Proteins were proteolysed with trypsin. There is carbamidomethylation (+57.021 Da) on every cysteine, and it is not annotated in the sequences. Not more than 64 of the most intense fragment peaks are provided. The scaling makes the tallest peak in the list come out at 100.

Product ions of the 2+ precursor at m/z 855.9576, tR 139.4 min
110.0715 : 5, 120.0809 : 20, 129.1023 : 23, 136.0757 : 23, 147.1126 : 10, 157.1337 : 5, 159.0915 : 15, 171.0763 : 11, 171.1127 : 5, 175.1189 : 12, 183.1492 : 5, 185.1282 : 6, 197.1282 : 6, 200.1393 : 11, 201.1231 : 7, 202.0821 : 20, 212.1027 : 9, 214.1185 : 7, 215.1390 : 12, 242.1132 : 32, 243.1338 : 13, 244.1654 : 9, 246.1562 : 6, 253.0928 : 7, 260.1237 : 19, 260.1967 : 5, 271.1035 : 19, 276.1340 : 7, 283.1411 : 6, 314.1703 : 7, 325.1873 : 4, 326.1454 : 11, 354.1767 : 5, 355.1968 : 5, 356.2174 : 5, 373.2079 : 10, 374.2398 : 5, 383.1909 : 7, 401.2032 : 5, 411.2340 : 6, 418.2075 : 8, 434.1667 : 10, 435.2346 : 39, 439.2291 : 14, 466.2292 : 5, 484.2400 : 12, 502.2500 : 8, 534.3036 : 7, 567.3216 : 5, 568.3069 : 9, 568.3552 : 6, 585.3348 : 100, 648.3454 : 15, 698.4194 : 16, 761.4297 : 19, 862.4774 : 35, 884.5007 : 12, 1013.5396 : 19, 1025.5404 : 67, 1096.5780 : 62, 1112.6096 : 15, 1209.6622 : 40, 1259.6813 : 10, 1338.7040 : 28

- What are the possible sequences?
  * TSALELAYTLNVPYR (99%)

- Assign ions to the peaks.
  {"Y immonium": 136.08, "int(AL-CO)": 157.13, "b2-H2O": 171.08, "y1": 175.12, "int(AL)": 185.13, "int(VP)": 197.13, "int(NV)": 214.12, "int(TL)": 215.14, "b3-H2O": 242.11, "int(LE)": 243.13, "b3": 260.12, "int(ALE)": 314.17, "b4-H2O": 355.20, "int(LEL)": 356.22, "b4": 373.21, "int(SALE)": 401.20, "y3-NH3": 418.21, "y3": 435.23, "b5-H2O": 484.24, "b5": 502.25, "y4": 534.30, "y5": 648.35, "y6": 761.43, "y7": 862.48, "y8": 1025.54, "y9": 1096.58, "y10": 1209.66, "y11": 1338.70}
Likely co-fragmented peptide: NSSYFVEWIPNNIK, 2+, precursor 855.93. Ions: y1 147.11, b2 202.08, y2 260.20, y3 374.24, y5 585.33, y6 698.42, y7 884.50, y8 1013.54, y9 1112.61, y10 1259.68